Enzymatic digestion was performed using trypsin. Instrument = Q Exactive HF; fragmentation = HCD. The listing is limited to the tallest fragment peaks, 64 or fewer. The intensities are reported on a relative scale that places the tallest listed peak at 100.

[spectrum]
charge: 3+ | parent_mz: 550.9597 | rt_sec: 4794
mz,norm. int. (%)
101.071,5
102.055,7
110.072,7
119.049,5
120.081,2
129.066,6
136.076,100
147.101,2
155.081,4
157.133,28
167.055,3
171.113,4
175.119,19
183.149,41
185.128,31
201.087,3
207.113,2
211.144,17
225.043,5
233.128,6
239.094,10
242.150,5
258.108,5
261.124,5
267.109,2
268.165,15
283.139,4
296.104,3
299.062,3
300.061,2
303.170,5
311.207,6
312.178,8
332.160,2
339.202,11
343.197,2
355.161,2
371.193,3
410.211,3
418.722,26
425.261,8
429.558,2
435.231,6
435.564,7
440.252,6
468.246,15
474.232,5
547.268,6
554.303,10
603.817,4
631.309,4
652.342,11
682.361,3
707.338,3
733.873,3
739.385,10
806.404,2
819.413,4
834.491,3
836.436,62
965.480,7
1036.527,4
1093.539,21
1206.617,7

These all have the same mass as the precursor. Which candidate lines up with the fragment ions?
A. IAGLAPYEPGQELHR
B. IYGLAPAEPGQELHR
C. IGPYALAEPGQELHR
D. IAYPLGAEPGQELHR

D fits best.

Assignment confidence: near certain, 99%
Ion assignments: 101.071 -> imm Q, 102.055 -> imm E, 110.072 -> imm H, 129.066 -> internal-GA, 136.076 -> imm Y, 155.081 -> internal-PG, 157.133 -> a2, 171.113 -> internal-LG, 175.119 -> y1, 183.149 -> internal-PL-CO, 185.128 -> b2, 201.087 -> internal-AE, 211.144 -> internal-PL, 233.128 -> internal-YP-CO, 242.150 -> internal-LGA, 258.108 -> internal-QE, 261.124 -> internal-YP, 268.165 -> internal-PLG, 283.139 -> internal-PGQ, 312.178 -> y2, 332.160 -> internal-AYP, 339.202 -> internal-PLGA, 355.161 -> internal-GAEP, 371.193 -> internal-QEL, 410.211 -> y7-NH3^2, 418.722 -> y7^2, 425.261 -> y3, 435.231 -> y12^3, 435.564 -> y12^3 iso1, 468.246 -> internal-PLGAE, 547.268 -> y10^2, 554.303 -> y4, 603.817 -> y11^2, 652.342 -> y12^2, 682.361 -> y5, 733.873 -> y13^2, 739.385 -> y6, 819.413 -> y7-NH3, 836.436 -> y7, 965.480 -> y8, 1093.539 -> y10, 1206.617 -> y11